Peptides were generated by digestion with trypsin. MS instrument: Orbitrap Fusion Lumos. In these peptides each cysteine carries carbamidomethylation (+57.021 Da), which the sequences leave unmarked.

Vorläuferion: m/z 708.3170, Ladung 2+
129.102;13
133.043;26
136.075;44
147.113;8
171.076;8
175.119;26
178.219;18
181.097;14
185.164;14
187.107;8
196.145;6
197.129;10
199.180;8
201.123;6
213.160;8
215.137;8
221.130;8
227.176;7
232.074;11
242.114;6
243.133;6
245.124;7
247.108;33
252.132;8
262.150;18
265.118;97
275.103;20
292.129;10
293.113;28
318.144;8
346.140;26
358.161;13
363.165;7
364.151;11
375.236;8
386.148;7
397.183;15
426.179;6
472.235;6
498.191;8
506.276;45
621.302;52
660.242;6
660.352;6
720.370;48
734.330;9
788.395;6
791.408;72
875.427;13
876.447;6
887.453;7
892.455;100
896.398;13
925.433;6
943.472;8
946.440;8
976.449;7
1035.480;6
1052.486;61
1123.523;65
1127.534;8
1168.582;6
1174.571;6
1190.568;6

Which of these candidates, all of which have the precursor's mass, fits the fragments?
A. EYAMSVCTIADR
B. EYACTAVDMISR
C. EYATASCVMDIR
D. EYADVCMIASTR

B: EYACTAVDMISR. Counting the matched b and y ions gives 5 for A, 12 for B, 6 for C and 5 for D.

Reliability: 99%
Fragment matches: 175.119 y1 +R | 262.150 y2 +S | 375.236 y3 +I | 506.276 y4 +M | 621.302 y5 +D | 720.370 y6 +V | 791.408 y7 +A | 892.455 y8 +T | 1052.486 y9 +C | 1123.523 y10 +A | 293.113 b2 +EY | 364.151 b3 +A | 245.124 y2-17 | 875.427 y8-17 | 275.103 b2-18 | 346.140 b3-18 | 265.118 a2 | 201.123 internal IS | 232.074 internal AC | 133.043 immonium C(cam) | 136.075 immonium Y